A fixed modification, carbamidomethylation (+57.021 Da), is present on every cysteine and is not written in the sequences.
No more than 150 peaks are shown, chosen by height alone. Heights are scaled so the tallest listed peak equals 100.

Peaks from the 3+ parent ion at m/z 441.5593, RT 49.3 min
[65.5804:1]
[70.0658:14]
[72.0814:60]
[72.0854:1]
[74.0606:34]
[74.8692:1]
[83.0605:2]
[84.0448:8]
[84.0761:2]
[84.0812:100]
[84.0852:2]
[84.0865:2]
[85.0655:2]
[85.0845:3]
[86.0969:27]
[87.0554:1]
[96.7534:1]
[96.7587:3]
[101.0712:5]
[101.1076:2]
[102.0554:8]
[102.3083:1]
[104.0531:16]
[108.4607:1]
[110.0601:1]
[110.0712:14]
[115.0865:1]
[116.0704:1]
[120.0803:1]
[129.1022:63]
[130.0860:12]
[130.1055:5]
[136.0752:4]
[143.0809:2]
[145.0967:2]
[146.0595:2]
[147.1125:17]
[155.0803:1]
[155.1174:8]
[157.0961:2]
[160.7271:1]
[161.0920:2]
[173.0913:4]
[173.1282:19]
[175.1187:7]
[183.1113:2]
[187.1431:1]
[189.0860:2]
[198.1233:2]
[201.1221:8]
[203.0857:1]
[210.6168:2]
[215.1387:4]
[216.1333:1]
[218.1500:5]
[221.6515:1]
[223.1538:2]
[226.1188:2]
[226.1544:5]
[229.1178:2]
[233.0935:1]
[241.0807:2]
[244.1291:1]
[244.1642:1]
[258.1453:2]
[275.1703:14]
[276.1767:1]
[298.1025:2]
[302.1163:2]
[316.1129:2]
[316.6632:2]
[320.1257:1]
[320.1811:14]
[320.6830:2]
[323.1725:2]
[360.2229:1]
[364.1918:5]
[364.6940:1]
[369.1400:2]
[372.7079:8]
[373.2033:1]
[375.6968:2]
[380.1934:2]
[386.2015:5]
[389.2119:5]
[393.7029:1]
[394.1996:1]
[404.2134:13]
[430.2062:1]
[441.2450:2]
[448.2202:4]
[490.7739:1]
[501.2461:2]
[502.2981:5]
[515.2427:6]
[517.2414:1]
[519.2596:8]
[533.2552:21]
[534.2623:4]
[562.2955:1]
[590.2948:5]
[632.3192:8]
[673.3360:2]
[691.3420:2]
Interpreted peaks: 147.1125 y1 +K | 74.0606 y1(2+) | 218.1500 y2 +A | 275.1703 y3 +G | 404.2134 y4 +E | 533.2552 y5 +E | 632.3192 y6 +V | 316.6632 y6(2+) | 216.1333 b2 +KS | 448.2202 b4 +TM | 519.2596 b5 +A | 590.2948 b6 +A | 691.3420 b7 +T | 129.1022 y1-H2O | 130.0860 y1-NH3 | 201.1221 y2-NH3 | 258.1453 y3-NH3 | 386.2015 y4-H2O | 515.2427 y5-H2O | 393.7029 y8-H2O(2+) | 198.1233 b2-H2O | 430.2062 b4-H2O | 501.2461 b5-H2O | 673.3360 b7-H2O | 101.1076 a1 | 226.1188 internal AAT-H2O | 244.1291 internal AAT | 298.1025 internal EEG-H2O | 302.1163 internal STM-H2O | 316.1129 internal EEG | 320.1257 internal STM | 72.0814 imm V | 84.0448 imm E-H2O | 84.0812 imm K-NH3 | 102.0554 imm E | 104.0531 imm M | 130.1055 y1-H2O isotope | 276.1767 y3 isotope | 534.2623 y5 isotope
Peptide: KSTMAATVEEGAK
P(correct): 99%
Matched intensity: 67%; Bonds covered: 10 of 12; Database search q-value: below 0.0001; Protein match: Uncharacterized protein (TRIADDRAFT_64030, B3S004); Protein positions: 58-70

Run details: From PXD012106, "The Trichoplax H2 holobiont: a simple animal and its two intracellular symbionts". The sample analysed here came from Trichoplax sp. H2. Sample conditions: material: whole animals. The sample was digested using trypsin. MS instrument: Q Exactive | fragmentation: HCD.